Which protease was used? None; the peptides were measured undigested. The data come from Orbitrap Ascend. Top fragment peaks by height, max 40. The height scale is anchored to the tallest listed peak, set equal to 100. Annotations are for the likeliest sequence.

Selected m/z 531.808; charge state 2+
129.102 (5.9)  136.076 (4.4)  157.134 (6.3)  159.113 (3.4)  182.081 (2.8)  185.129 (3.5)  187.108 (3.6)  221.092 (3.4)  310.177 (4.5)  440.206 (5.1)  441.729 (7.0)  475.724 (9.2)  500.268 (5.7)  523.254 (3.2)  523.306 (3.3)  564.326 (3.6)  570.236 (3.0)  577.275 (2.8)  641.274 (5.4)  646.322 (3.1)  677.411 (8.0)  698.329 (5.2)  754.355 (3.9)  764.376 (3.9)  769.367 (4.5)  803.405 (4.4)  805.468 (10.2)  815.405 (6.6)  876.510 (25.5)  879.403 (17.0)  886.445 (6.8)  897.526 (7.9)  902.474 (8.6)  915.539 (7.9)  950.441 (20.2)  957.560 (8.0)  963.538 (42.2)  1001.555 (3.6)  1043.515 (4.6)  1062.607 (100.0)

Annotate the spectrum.
564.326 [y4]; 677.411 [y5]; 805.468 [y6]; 876.510 [y7]; 963.538 [y8]; 187.108 [b2]; 897.526 [b8]; 159.113 [a2]; 1062.607 [parent]

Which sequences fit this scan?
  VSAQIRKNF (0.99)
Probable co-eluting peptide: IADM(ox)GHLKY (2+), giving 182.081 [y1]; 185.129 [b2]; 310.177 [y2]; 641.274 [b6]; 754.355 [b7]; 764.376 [y6]; 879.403 [y7]; 950.441 [y8]